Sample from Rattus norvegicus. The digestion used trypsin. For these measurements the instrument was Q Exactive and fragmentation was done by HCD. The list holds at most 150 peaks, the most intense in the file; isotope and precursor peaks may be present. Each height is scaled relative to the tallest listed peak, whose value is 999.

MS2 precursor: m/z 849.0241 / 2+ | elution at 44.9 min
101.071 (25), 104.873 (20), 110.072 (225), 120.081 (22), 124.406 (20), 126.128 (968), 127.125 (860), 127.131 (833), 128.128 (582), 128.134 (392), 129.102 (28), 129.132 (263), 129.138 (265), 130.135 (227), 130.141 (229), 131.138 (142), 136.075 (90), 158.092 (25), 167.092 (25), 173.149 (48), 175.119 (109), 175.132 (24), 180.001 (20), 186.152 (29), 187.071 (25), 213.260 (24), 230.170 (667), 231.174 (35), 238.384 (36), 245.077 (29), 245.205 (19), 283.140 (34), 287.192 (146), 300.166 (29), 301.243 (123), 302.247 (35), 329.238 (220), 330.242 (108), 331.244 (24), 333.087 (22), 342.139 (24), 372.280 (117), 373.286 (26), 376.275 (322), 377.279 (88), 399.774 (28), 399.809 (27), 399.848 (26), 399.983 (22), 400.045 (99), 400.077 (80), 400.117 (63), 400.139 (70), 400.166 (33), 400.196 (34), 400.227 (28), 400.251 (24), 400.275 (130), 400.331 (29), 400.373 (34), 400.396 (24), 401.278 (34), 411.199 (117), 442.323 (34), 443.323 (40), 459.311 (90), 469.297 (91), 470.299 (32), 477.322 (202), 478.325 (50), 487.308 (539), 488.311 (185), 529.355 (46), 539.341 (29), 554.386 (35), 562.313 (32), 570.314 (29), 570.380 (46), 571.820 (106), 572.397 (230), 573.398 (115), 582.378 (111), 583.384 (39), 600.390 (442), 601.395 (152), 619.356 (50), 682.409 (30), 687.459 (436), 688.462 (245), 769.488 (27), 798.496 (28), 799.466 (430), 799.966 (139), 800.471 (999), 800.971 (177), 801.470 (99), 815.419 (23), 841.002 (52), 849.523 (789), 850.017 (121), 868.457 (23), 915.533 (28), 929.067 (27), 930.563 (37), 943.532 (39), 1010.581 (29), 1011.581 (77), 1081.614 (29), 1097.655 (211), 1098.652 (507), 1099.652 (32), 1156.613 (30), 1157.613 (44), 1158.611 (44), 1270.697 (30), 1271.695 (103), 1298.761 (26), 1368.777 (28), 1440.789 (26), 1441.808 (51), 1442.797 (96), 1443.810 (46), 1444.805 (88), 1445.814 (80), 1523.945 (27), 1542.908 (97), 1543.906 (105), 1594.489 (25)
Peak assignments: y_1 = 376.28, y_2 = 477.32, y_4 = 687.46, y_8 = 1097.66, b_1 = 287.19, b_2 = 400.28, b_3 = 487.31, b_4 = 600.39, b_8 = 1010.58, y_3-H2O = 572.40, y_5-NH3 = 798.50, b_3-H2O = 469.30, b_4-H2O = 582.38, a_2 = 372.28, a_3 = 459.31, internal PAN = 283.14, internal PANQ = 411.20, immonium Q = 101.07, whole tag = 230.17, reporter = 126.13, reporter = 127.13, reporter = 127.13, reporter = 128.13, reporter = 128.13, reporter = 129.13, reporter = 129.14, reporter = 130.14, reporter = 130.14, reporter = 131.14, whole tag isotope = 231.17, a_2 isotope = 373.29, y_1 isotope = 377.28, b_3-H2O isotope = 470.30, y_2 isotope = 478.33, b_3 isotope = 488.31, y_3-H2O isotope = 573.40, b_4-H2O isotope = 583.38, b_4 isotope = 601.40, y_4 isotope = 688.46
Possible peptides:
1. (tmt)-GISIPANQPITK(tmt) [near certain]
Modifications: a TMT 6/10/11-plex tag on the N-terminus and a TMT 6/10/11-plex tag on K12 | Formula: C71[13C]8H135N17[15N]2O21 | Calculated monoisotopic mass: 1696.0289 Da | Bonds covered: 7 of 11 | Species: Rattus norvegicus